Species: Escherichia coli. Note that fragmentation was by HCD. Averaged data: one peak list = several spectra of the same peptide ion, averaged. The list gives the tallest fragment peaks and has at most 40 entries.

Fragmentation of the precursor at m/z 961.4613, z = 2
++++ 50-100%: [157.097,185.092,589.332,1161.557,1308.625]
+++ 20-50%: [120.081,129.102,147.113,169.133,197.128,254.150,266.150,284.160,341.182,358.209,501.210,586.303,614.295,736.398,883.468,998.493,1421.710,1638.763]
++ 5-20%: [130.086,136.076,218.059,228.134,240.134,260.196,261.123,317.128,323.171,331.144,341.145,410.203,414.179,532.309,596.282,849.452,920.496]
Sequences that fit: {"SPVGC(cam)LFYDFFGGNTLK": "high, 99%"}
Matched intensity: 90%
Bonds covered: 13 of 16
From protein: Constitutive lysine decarboxylase (ldcC, P52095)
Residues: 161-177
Peak identities:
- 185.092: b2
- 1308.625: y11
- 157.097: a2
- 1161.557: y10
- 589.332: y6
- 883.468: y8
- 998.493: y9
- 266.150: b3-H2O
- 1638.763: y14
- 341.182: b4
- 120.081: imm F
- 736.398: y7
- 1421.710: y12
- 284.160: b3
- 169.133: internal PV-CO
- 501.210: b5
- 614.295: b6
- 586.303: a6
- 129.102: y1-H2O
- 147.113: y1
- 197.128: internal PV
- 254.150: internal PVG
- 331.144: internal GC(cam)L
- 218.059: internal GC(cam)
- 414.179: internal PVGC(cam)
- 130.086: y1-NH3
- 323.171: b4-H2O
- 317.128: internal VGC(cam)
- 260.196: y2
- 136.076: imm Y
- 532.309: y5
- 596.282: b6-H2O